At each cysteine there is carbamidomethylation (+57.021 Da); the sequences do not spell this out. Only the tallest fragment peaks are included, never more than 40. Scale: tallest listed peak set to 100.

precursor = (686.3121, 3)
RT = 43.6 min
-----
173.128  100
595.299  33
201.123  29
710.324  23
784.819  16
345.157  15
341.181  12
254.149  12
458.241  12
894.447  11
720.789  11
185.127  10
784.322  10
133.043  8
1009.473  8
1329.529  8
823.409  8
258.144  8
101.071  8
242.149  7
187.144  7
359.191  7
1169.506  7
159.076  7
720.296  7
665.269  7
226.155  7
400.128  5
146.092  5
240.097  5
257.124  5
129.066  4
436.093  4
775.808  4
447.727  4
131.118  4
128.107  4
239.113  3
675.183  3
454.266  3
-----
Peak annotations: 185.127 = y1 | 345.157 = y2 | 458.241 = y3 | 595.299 = y4 | 710.324 = y5 | 823.409 = y6 | 894.447 = y7 | 447.727 = y7 2+ | 1009.473 = y8 | 1169.506 = y9 | 1329.529 = y10 | 665.269 = y10 2+ | 201.123 = b2 | 258.144 = b3 | 359.191 = b4 | 720.296 = y11-H2O 2+ | 720.789 = y11-NH3 2+ | 784.322 = y12-H2O 2+ | 784.819 = y12-NH3 2+ | 341.181 = b4-H2O | 454.266 = b5-H2O | 173.128 = a2 | 159.076 = int. GT | 242.149 = int. IQ | 257.124 = int. QQ | 436.093 = int. CCD | 101.071 = Q immonium | 133.043 = C(cam) immonium
What it could be: {"SLGTIQQCCDAIDHLCR[Label:13C(6)15N(4)]": "99%"}
Molecular formula: C75[13C]6H135N23[15N]4O29S3 | Monoisotopic mass: 2055.9164 Da | Mass error: -0.9 ppm | Explained intensity: 86% | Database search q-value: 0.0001 | Organism: Homo sapiens | Precursor neutral mass: 2055.914 Da | Order not shown by the fragments: S1-L2, I5-Q7

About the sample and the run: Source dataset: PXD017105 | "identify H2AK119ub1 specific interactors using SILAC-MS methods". The sample material stems from Homo sapiens. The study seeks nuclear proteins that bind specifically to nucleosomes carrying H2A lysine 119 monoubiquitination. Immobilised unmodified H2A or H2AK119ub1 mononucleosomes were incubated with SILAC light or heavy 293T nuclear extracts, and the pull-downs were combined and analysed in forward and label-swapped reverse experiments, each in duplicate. Experimental condition: strain: HEK293T; material: nuclear extract pull-down; extract: mononucleosome pull-down, in-gel digest; bait: H2AK119ub1 mononucleosome and unmodified H2A mononucleosome mixed. Peptides were generated by digestion with trypsin. Mass spectrometer: Q Exactive. Fragmentation method: HCD.